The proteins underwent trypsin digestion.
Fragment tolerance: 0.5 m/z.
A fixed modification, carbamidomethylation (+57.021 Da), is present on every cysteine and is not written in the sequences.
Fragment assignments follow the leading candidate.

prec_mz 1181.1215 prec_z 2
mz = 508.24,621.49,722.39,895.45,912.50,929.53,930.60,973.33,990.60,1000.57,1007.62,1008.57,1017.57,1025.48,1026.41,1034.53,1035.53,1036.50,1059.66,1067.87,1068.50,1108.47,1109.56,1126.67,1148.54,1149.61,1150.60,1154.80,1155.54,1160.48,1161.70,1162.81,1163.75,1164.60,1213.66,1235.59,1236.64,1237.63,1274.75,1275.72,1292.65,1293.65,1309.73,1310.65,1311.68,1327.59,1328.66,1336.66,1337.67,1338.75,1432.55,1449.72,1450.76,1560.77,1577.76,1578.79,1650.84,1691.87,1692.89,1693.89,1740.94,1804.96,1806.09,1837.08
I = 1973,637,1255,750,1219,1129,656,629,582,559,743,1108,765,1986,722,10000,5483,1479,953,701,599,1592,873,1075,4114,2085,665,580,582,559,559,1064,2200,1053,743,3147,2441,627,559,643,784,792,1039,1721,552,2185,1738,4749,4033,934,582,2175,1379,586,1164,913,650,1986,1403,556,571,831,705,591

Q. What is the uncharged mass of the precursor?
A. 2360.228 Da, obtained as 2 × (m/z − 1.00728).

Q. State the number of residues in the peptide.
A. Peptide length = 22 residues.

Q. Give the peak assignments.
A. 508.24 [y4] | 621.49 [y5] | 722.39 [y6] | 895.45 [b9-17] | 912.50 [b9] | 929.53 [y17-18^2] | 1007.62 [b10-18] | 1008.57 [b10-17] | 1017.57 [y9-17] | 1025.48 [b10] | 1026.41 [b10 isotope] | 1034.53 [y9] | 1035.53 [y9 isotope] | 1068.50 [y20^2] | 1108.47 [b11-18] | 1126.67 [b11] | 1148.54 [y10] | 1149.61 [y10 isotope] | 1213.66 [b12] | 1235.59 [y11] | 1236.64 [y11 isotope] | 1309.73 [b13-18] | 1310.65 [b13-17] | 1311.68 [b13-17 isotope] | 1327.59 [b13] | 1328.66 [b13 isotope] | 1336.66 [y12] | 1337.67 [y12 isotope] | 1449.72 [y13] | 1450.76 [y13 isotope] | 1560.77 [y14-17] | 1577.76 [y14] | 1578.79 [y14 isotope] | 1691.87 [y15] | 1692.89 [y15 isotope] | 1740.94 [b17] | 1804.96 [y16] | 1806.09 [y16 isotope]

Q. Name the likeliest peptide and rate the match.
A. LIGDSALNQLTSNPTNTIFDVK
Posterior probability: 0.99
Could also be: none found

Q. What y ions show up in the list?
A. y4, y5, y6, y9, y10, y11, y12, y13, y14, y15, y16 and y20.

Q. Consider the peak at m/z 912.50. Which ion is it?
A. At m/z 912.50: b9, corresponding to the first 9 residues (LIGDSALNQ), charge 1+.

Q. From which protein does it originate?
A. 78 kDa glucose-regulated protein (CGI_10028173, K1S3J4), residues 72 to 93 (not unique: other genes encoding it, 2).